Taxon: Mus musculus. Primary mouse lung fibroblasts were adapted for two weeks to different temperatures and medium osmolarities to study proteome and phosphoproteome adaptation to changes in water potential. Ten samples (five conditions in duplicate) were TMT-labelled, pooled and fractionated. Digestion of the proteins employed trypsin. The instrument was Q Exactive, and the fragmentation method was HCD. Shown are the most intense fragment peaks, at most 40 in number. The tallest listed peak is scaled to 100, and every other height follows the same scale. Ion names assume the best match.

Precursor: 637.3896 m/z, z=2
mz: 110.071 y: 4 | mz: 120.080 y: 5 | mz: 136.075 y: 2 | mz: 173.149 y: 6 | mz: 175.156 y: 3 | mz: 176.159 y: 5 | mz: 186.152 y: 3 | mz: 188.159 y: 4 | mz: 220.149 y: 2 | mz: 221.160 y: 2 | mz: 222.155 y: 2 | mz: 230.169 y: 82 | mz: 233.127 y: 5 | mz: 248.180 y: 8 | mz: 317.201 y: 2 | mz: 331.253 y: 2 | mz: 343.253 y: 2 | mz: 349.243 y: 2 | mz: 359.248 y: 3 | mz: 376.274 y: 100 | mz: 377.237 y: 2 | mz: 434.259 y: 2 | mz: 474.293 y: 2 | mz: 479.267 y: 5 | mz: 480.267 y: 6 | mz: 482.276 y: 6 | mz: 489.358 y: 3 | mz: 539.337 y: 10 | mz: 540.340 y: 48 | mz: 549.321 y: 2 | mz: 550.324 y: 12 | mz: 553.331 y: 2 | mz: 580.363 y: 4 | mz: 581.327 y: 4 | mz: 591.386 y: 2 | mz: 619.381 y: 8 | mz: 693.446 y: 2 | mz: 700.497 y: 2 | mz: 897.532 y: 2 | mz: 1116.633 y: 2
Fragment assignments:
ion	m/z
immonium F	120.080
whole tag	230.169
a_1+	349.243
y_1-NH3+	359.248
y_1+	376.274
b_1+	377.237
b_2+	434.259
a_3+	553.331
y_3+	580.363
b_3+	581.327
y_4+	693.446
y_6+	897.532
Likeliest peptide: (tmt)-FGFIGFK(tmt)
Est. probability: 0.98
PTMs: a TMT 6/10/11-plex tag on the N-terminus and a TMT 6/10/11-plex tag on K7; Theoretical neutral mass: 1272.7636 Da; Error: +0.8 ppm; Cleavages seen: 5 of 6; Protein match: Probable RNA-binding protein 19 (Rbm19, Q8R3C6); Location: 44-50; Organism: Mus musculus